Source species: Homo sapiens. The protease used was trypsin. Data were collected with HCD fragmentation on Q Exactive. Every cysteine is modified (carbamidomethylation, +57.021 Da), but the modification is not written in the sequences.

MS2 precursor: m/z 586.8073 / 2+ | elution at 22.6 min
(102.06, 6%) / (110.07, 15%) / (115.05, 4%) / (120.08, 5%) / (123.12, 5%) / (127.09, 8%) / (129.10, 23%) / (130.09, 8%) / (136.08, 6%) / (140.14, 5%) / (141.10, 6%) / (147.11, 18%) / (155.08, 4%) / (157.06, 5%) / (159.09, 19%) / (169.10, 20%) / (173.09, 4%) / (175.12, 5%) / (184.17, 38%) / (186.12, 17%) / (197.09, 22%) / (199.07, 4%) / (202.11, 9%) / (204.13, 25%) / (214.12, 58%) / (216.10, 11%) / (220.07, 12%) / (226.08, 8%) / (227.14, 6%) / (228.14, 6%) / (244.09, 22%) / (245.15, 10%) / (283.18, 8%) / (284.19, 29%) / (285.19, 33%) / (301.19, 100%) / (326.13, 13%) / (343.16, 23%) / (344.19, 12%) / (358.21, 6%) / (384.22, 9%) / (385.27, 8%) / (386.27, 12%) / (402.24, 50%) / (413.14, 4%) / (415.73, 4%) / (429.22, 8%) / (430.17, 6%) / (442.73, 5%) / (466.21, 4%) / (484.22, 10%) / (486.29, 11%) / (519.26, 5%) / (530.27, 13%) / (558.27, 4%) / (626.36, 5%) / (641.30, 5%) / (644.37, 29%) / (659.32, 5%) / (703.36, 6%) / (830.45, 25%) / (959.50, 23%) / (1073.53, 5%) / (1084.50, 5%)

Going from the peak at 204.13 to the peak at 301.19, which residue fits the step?
A residue mass of 97.05, that of proline (P), matches the observed gap of 97.06.

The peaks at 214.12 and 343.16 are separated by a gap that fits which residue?
Delta = 129.04; match: glutamate (E) (residue mass 129.04).

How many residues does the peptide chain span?
Its length is 9 residues.

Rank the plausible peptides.
VNEWK[GG]TPGK
Confidence: 99%

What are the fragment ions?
{"y1": 147.11, "y2": 204.13, "y3": 301.19, "y4": 402.24, "y5": 644.37, "y6": 830.45, "y6++": 415.73, "y7": 959.50, "y8": 1073.53, "b2": 214.12, "b3": 343.16, "y1-H2O": 129.10, "y1-NH3": 130.09, "y3-H2O": 283.18, "y4-H2O": 384.22, "y5-H2O": 626.36, "b2-NH3": 197.09, "b3-NH3": 326.13, "a2": 186.12, "internal PG-CO": 127.09, "internal PG": 155.08, "internal NE-CO": 216.10, "internal NE-H2O": 226.08, "internal NE": 244.09, "internal K[GG]T": 344.19, "internal WK[GG]": 429.22, "internal NEW": 430.17, "internal WK[GG]T": 530.27, "internal EWK[GG]": 558.27, "internal EWK[GG]T": 659.32, "imm E": 102.06, "imm W": 159.09}

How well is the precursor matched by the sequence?
m/z calculated: 586.8066. Resulting error: +1.3 ppm.

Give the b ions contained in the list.
b2 and b3.